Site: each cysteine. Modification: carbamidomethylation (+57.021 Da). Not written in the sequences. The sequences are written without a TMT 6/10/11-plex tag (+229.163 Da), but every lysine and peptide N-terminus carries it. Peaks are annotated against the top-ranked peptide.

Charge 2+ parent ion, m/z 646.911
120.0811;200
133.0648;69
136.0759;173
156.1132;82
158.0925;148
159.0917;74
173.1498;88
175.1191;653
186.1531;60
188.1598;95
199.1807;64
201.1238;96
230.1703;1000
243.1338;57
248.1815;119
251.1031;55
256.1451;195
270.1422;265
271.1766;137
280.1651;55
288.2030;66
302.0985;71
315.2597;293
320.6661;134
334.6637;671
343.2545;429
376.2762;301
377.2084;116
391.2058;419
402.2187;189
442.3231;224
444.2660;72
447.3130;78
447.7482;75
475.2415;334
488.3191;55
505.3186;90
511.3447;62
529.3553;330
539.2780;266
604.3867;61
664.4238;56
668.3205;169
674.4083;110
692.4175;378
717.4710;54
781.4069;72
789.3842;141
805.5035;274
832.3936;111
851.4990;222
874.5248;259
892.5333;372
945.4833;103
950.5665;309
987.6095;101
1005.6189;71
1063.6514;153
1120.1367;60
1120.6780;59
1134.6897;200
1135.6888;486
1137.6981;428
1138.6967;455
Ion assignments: y1 +R at 175.1191, y2 +L at 288.2030, y4 +SL at 488.3191, y7 +SYL at 851.4990, y8 +V at 950.5665, b1 +L at 343.2545, b2 +V at 442.3231, b3 +S at 529.3553, b4 +Y at 692.4175, b5 +L at 805.5035, b6 +S at 892.5333, b7 +L at 1005.6189, y1-NH3 at 158.0925, y2-NH3 at 271.1766, b3-H2O at 511.3447, b4-H2O at 674.4083, b6-H2O at 874.5248, b7-H2O at 987.6095, a1 at 315.2597, a4 at 664.4238, immonium Y at 136.0759, intact tag at 230.1703
Call: LVSYLSLLR - high
Calculated mass: 1291.8067 Da; Explained intensity: 45%; Protein match: Microtubule-actin cross-linking factor 1, isoforms 1/2/3/4/5 (MACF1, Q9UPN3); Species: Homo sapiens; Measured neutral mass: 1291.807 Da; Order not shown by the fragments: none

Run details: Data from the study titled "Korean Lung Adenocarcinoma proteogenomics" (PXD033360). Taxon: Homo sapiens. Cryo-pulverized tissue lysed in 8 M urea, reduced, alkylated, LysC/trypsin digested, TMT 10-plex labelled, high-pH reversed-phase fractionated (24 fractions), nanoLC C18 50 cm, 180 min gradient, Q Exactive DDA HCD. The sample: material: lung tissue; clinical group: never-smoker lung adenocarcinoma without EGFR or ALK alteration; extract: tryptic peptides, high-pH reversed-phase fraction, global proteome; fraction: 10. Cleavage enzyme: trypsin. Note that the data were acquired on Q Exactive with HCD fragmentation.